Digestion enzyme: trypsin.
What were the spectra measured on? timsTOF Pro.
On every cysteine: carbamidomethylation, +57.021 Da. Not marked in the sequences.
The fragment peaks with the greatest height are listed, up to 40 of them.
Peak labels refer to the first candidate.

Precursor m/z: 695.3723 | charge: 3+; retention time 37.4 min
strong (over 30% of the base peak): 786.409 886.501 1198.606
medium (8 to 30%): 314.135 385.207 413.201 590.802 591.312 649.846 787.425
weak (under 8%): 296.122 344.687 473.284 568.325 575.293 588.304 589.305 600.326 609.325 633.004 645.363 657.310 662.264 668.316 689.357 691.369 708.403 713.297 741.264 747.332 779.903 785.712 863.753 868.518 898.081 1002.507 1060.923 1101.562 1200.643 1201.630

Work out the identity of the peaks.
473.284  y4
588.304  y5
689.357  y6
786.409  y7
1101.562  y10
1198.606  y11
591.312  b5
344.687  b6(2+)
787.425  b7
886.501  b8
600.326  b11(2+)
649.846  b12(2+)
590.802  y11-18(2+)
296.122  int PTD-18
314.135  int PTD
413.201  int SDIP
609.325  int PVVPTD

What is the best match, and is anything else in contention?
1. KFSDIPVVPTDVPTDGQIR	99%

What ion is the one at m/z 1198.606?
m/z 1198.606, ion y11, the last 11 residues (PTDVPTDGQIR), charge 1+.

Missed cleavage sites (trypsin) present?
Yes, 1; the enzyme did not cut after K1.